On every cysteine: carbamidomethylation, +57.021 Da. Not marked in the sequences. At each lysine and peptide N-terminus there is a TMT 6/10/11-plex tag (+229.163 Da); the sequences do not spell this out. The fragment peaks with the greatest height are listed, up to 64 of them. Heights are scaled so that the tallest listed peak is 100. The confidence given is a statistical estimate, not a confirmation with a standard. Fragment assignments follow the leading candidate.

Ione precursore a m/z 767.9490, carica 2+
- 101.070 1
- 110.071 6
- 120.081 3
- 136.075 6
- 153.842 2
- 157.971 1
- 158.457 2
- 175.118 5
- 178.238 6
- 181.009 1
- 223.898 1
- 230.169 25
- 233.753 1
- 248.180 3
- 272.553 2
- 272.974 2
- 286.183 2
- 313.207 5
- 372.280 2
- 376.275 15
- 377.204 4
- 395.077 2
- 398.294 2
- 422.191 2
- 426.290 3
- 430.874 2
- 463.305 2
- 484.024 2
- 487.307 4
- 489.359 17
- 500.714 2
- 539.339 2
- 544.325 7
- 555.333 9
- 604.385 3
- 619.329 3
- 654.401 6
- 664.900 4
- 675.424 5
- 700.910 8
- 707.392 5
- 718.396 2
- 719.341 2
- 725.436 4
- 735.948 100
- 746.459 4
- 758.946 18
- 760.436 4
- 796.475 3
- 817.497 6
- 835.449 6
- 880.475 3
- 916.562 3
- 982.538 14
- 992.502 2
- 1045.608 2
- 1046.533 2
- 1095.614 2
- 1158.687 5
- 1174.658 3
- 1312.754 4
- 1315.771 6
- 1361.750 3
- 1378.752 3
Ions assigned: 376.275 (y1) | 489.359 (y2) | 604.385 (y3) | 675.424 (y4) | 746.459 (y5) | 817.497 (y6) | 916.562 (y7) | 1045.608 (y8) | 1158.687 (y9) | 377.204 (b1) | 619.329 (b3) | 718.396 (b4) | 1046.533 (b8) | 426.290 (b2-CH4SO) | 555.333 (b3-CH4SO) | 654.401 (b4-CH4SO) | 725.436 (b5-CH4SO) | 796.475 (b6-CH4SO) | 982.538 (b8-CH4SO) | 1095.614 (b9-CH4SO) | 735.948 (prec-CH4SO++) | 758.946 (prec-H2O++) | 230.169 (intact tag)
Proposed peptide: M[Oxidation]LEVAAADIK (prob. 0.99)
Modified residues: oxidation on M1
Species: Felis catus
Measured neutral mass: 1533.883 Da

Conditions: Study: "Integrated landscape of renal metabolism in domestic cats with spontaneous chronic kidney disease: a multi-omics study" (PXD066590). The sample under study is from Felis catus. Conditions of this sample: material: kidney cortex. Protein digestion was performed with trypsin. Acquisition was done on Orbitrap Fusion Lumos.